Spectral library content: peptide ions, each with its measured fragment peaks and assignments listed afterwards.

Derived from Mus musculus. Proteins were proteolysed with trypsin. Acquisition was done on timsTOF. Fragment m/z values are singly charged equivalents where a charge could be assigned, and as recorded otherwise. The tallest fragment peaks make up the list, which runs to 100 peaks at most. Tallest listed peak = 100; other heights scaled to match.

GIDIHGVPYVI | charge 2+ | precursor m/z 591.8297
84.045 9
84.081 9
86.097 100 Imm-L/I
87.045 3
87.056 3
88.040 2 Imm-D
89.060 27
101.071 6
102.055 7
110.072 13 Imm-H
111.117 18
112.051 3
115.087 9
120.081 37
129.066 2
129.102 13
130.065 5
130.086 4
132.102 23 y1
133.043 2
133.061 2
133.086 22
136.062 2
136.076 26 Imm-Y
141.102 2
143.118 12 a2
147.113 7
152.057 8
155.082 2
157.134 3
159.077 2
159.092 10
166.086 2
169.134 3
171.113 3 b2
173.128 3
175.119 4
176.107 2
177.113 5
182.081 2
183.113 2
183.149 2
185.129 4
185.165 4
187.108 2
187.144 3
193.097 3
195.088 2
197.129 3
199.168 10
200.140 3
201.124 5
211.144 2
213.159 2 y2-H2O
214.155 2
215.139 2
221.127 2
226.119 2
227.176 2
228.135 2
229.119 2
229.154 3
231.170 9 y2
233.129 7
235.145 1
242.150 2
243.134 2
249.160 3
261.124 8
263.139 3
272.174 2
277.154 5
286.141 2 b3
294.155 3 internal HGV
360.193 3 internal VPY
389.218 2
423.199 2 internal DIHG
427.216 1
476.747 2 b9^2
501.279 1
508.287 2 a5
522.265 4
536.285 3 b5
552.317 2
554.273 2
579.288 3
600.345 1
662.365 2
664.377 6 a7
667.346 3
674.364 1 b7-H2O
676.342 2
690.358 2
692.373 23 b7
775.447 2
789.426 4 b8
810.418 4
924.491 4 a9
952.489 16 b9
1051.552 2 b10
Match probability: 0.98